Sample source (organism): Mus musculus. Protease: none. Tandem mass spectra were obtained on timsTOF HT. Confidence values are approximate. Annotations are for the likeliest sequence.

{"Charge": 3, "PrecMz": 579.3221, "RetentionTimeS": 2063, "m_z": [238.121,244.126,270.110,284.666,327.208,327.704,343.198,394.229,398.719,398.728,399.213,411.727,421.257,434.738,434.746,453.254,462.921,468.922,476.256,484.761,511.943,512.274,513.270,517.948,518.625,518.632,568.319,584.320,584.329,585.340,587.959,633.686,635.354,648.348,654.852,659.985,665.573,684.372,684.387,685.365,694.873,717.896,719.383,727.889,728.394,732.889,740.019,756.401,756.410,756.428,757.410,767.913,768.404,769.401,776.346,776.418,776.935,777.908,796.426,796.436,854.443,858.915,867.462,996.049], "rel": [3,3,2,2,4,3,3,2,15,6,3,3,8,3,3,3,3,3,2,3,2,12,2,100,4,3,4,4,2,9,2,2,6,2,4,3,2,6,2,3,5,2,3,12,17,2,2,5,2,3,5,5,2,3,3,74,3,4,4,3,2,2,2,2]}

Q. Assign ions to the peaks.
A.
421.257	y3
584.320	y4
685.365	y5
756.401	y6
684.372	y11 2+
727.889	y12 2+
776.418	y13 2+
517.948	y13 3+
719.383	y12-NH3 2+
776.935	b14-H2O 2+
568.319	internal PSVRQ
728.394	y12 2+ isotope

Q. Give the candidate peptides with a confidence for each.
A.
1. ALPSVRQIDATYVRF (confidence 0.99)